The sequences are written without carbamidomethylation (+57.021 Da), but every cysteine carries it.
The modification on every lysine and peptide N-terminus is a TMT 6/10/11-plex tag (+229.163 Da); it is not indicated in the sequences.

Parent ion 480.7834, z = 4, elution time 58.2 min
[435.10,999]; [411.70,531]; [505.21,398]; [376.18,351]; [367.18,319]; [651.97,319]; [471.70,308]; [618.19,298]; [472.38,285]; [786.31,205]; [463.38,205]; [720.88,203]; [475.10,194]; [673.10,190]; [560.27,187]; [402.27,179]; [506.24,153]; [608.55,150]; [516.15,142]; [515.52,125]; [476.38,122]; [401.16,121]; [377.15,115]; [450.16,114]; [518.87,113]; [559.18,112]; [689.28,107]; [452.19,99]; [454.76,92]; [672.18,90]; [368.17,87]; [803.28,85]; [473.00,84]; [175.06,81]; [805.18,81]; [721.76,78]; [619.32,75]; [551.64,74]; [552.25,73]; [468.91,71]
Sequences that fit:
#1 HIPQFLHEALEK | 99%
Modified residues: only the fixed ones
Formula: C84[13C]8H144N20[15N]2O22
Monoisotopic mass: 1919.1035 Da
Precursor error: +0.5 ppm
Matched intensity: 55%
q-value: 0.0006
Protein match: General transcription factor 3C polypeptide 4 (Gtf3c4, Q8BMQ2)
Location: 548-559
Protein's organism: Mus musculus
Stretches of unproven order: P3-Q4, F5-H7
Ions assigned: b(1)+ at 367.18, b(1)+ isotope at 368.17, y(1)+ at 376.18, y(1)+ isotope at 377.15, b(9)+++ at 435.10, a(2)+ at 452.19, precursor-H2O++++ at 476.38, y(2)+ at 505.21, y(2)+ isotope at 506.24, y(11)+++ at 518.87, b(7)++ at 551.64, b(3)-H2O+ at 559.18, y(8)++ at 608.55, y(3)+ at 618.19, y(3)+ isotope at 619.32, b(9)++ at 651.97, y(9)++ or y(4)-NH3+ at 672.18, y(4)+ at 689.28, y(10)++ at 720.88

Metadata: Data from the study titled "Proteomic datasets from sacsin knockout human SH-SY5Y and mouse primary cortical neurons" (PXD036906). The sample originates from Mus musculus. The enzyme used for digestion was trypsin. Spectra were acquired by CID fragmentation. Fragment tolerance: 0.5 m/z.